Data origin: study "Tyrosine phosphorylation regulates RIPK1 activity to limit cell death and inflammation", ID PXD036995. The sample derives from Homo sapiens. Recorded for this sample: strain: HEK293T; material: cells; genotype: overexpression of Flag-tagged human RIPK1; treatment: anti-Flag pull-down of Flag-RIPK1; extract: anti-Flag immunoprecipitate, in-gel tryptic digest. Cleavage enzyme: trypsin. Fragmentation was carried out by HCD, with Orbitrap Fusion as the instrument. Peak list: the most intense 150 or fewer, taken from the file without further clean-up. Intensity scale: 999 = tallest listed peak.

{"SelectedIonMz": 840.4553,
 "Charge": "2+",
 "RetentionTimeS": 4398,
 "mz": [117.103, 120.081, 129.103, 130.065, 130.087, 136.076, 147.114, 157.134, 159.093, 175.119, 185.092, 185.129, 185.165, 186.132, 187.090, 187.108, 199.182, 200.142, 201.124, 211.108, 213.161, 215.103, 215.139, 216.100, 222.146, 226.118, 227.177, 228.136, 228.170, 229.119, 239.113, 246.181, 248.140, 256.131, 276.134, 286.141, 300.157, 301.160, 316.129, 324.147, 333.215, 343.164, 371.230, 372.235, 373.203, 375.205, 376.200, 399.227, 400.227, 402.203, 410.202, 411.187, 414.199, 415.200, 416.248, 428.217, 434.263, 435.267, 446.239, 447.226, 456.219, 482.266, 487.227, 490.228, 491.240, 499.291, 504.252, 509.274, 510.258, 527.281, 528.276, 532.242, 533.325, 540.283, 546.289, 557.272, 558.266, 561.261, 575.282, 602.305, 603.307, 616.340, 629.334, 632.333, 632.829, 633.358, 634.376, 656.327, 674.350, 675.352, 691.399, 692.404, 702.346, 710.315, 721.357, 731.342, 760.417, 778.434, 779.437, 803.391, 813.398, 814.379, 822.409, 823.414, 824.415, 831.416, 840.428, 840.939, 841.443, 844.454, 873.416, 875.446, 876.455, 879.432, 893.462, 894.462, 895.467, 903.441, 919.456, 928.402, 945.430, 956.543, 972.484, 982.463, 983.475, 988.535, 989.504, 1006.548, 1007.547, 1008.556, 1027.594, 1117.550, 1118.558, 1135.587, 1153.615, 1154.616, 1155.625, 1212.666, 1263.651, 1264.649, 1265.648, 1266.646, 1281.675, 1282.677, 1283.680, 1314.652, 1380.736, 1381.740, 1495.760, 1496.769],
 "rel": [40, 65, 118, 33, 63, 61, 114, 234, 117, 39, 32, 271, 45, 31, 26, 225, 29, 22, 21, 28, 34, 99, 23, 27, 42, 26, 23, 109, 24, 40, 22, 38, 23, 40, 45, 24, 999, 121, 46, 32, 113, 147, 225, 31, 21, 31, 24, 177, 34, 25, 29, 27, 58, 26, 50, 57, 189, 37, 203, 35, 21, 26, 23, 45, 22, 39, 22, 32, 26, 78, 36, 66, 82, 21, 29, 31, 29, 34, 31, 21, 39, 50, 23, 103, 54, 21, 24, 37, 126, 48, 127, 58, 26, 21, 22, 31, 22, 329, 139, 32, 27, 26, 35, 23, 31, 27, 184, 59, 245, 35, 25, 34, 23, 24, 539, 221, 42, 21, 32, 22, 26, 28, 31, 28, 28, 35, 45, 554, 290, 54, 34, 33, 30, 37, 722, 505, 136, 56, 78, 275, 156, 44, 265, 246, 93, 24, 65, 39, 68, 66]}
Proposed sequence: ALDVQFLDSGTVTSVK - 0.99
PTMs: none
Elemental formula: C74H122N18O26
Monoisotopic mass: 1678.8778 Da
Mass error: +10.9 ppm
Bonds covered: 14 of 15
Protein's organism: Homo sapiens
Order not shown by the fragments: A1-L2
Peak identities: imm F (120.081) | y1-H2O (129.103) | y1-NH3 (130.087) | y1 (147.114) | a2 (157.134) | b2 (185.129) | b2 13C (186.132) | internal SV (187.108) | internal VQ-CO (200.142) | internal TV (201.124) | internal DV (215.103) | internal VQ (228.136) | y2-H2O (228.170) | internal LD (229.119) | y2 (246.181) | internal QF-CO (248.140) | internal QF (276.134) | b3 (300.157) | b3 13C (301.160) | y3 (333.215) | internal DVQ (343.164) | a4 (371.230) | a4 13C (372.235) | internal VQF (375.205) | b4 (399.227) | b4 13C (400.227) | y4-H2O (416.248) | y4 (434.263) | y4 13C (435.267) | y9(2+) (447.226) | a5 (499.291) | b5-H2O (509.274) | b5-NH3 (510.258) | b5 (527.281) | y5 (533.325) | y12-H2O(2+) (632.333) | y12-H2O(2+) 13C (632.829) | y6 (634.376) | b6 (674.350) | b6 13C (675.352) | y7 (691.399) | y7 13C (692.404) | y8-H2O (760.417) | y8 (778.434) | y8 13C (779.437) | y9-H2O (875.446) | y9-H2O 13C (876.455) | y9 (893.462) | y9 13C (894.462) | y9 13C2 (895.467) | b9-NH3 (972.484) | y10-H2O (988.535) | b9 (989.504) | y10 (1006.548) | y10 13C (1007.547) | y10 13C2 (1008.556) | y11-H2O (1135.587) | y11 (1153.615) | y11 13C (1154.616) | y11 13C2 (1155.625) | y12-H2O (1263.651) | y12-NH3 (1264.649) | y12-NH3 13C (1265.648) | y12-NH3 13C2 (1266.646) | y12 (1281.675) | y12 13C (1282.677) | y12 13C2 (1283.680) | y13 (1380.736) | y13 13C (1381.740) | y14 (1495.760) | y14 13C (1496.769)